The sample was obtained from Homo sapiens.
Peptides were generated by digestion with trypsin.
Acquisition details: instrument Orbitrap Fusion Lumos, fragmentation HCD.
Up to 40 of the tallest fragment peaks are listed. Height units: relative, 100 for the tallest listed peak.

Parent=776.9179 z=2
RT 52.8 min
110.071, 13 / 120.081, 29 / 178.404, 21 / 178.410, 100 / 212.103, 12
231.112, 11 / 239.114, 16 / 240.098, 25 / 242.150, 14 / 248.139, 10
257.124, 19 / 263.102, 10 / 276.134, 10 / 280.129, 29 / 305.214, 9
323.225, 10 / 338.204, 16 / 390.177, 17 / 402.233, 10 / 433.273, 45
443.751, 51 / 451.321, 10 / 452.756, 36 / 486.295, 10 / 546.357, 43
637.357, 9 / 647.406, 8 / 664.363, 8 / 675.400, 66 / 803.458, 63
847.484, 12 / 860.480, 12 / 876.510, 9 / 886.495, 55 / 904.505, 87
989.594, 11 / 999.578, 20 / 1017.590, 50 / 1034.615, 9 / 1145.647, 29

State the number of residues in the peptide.
Peptide length = 10 residues.

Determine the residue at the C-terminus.
N, that is, asparagine.

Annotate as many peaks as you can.
280.13 y2 +FN, 433.27 b1 +(+304.21)-Q, 546.36 b2 +L, 675.40 b3 +E, 803.46 b4 +Q, 904.51 b5 +T, 1017.59 b6 +L, 1145.65 b7 +Q, 263.10 y2-NH3, 390.18 y3-H2O, 886.50 b5-H2O, 999.58 b6-H2O, 647.41 a3, 876.51 a5, 989.59 a6, 242.15 LQ internal, 248.14 QF-CO internal, 257.12 QQ internal, 276.13 QF internal, 120.08 imm(F), 305.21 tag ion

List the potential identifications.
(+304.21)-QLEQTLQQFN
Confidence in the match: firm